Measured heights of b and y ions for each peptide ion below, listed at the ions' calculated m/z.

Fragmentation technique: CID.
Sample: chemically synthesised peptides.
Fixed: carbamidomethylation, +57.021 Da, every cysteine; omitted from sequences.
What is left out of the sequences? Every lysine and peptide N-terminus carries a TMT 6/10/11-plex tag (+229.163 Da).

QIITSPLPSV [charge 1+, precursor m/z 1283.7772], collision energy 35
358.229 | 3% <b1+>
471.313 | 17% <b2+>
512.308 | 2% <y5+>
584.397 | 35% <b3+>
685.445 | 33% <b4+>
700.388 | 1% <y7+>
772.477 | 61% <b5+>
869.529 | 4% <b6+>
926.556 | 1% <y9+>
982.613 | 100% <b7+>
1079.666 | 2% <b8+>
1166.698 | 16% <b9+>

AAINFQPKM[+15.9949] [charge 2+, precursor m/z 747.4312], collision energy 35
301.207 | 18% <b1+>
372.244 | 37% <b2+>
485.328 | 40% <b3+>
523.311 | 2% <y2+>
599.371 | 38% <b4+>
620.364 | 63% <y3+>
664.908 | 100% <b8++>
874.498 | 97% <b6+>
895.491 | 13% <y5+>
971.551 | 1% <b7+>
1009.534 | 31% <y6+>
1122.618 | 13% <y7+>
1193.655 | 14% <y8+>

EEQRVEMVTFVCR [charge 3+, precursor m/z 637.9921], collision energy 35
335.150 | 2% <y2+>
359.213 | 11% <b1+>
386.711 | 13% <b4++>
434.218 | 3% <y3+>
436.245 | 4% <b5++>
456.725 | 2% <y7++>
488.255 | 47% <b2+>
500.767 | 23% <b6++>
566.287 | 10% <b7++>
570.781 | 2% <y9++>
581.286 | 10% <y4+>
615.821 | 8% <b8++>
616.314 | 23% <b3+>
648.831 | 2% <y10++>
666.345 | 14% <b9++>
682.334 | 21% <y5+>
712.860 | 100% <y11++>
739.879 | 38% <b10++>
777.382 | 14% <y12++>
781.403 | 14% <y6+>
789.413 | 29% <b11++>
869.429 | 18% <b12++>
871.484 | 3% <b5+>
912.443 | 18% <y7+>
1041.486 | 6% <y8+>
1140.554 | 6% <y9+>

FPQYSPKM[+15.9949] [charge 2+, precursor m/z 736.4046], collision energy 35
377.239 | 83% <b1+>
474.291 | 4% <b2+>
499.763 | 1% <y6++>
523.311 | 2% <y2+>
548.289 | 19% <y7++>
602.350 | 13% <b3+>
620.364 | 16% <y3+>
653.882 | 95% <b7++>
707.396 | 21% <y4+>
765.413 | 11% <b4+>
852.445 | 19% <b5+>
870.459 | 12% <y5+>
998.518 | 2% <y6+>
1095.571 | 100% <y7+>
1306.756 | 4% <b7+>

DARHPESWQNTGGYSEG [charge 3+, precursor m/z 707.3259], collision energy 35
292.114 | 4% <y3+>
345.197 | 4% <b1+>
355.201 | 3% <b4++>
455.177 | 2% <y4+>
468.248 | 4% <b6++>
512.199 | 5% <y5+>
569.220 | 2% <y6+>
604.804 | 11% <b8++>
668.833 | 27% <b9++>
670.268 | 14% <y7+>
725.855 | 21% <b10++>
776.379 | 21% <b11++>
784.311 | 3% <y8+>
804.889 | 19% <b12++>
833.400 | 52% <b13++>
888.390 | 5% <y16++>
912.369 | 2% <y9+>
914.932 | 100% <b14++>
958.448 | 26% <b15++>

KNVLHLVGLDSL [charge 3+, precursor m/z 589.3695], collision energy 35
219.134 | 5% <y2+>
334.161 | 3% <y3+>
351.239 | 13% <b2++>
400.773 | 5% <b3++>
457.315 | 13% <b4++>
504.266 | 10% <y5+>
525.845 | 100% <b5++>
582.387 | 15% <b6++>
603.335 | 8% <y6+>
631.921 | 74% <b7++>
660.432 | 33% <b8++>
716.419 | 33% <y7+>
774.487 | 36% <b10++>
818.003 | 8% <b11++>

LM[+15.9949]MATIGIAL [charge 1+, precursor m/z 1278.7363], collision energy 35
490.290 | 2% <b2+>
621.330 | 4% <b3+>
692.367 | 12% <b4+>
793.415 | 25% <b5+>
906.499 | 49% <b6+>
963.520 | 37% <b7+>
1076.604 | 100% <b8+>
1147.642 | 63% <b9+>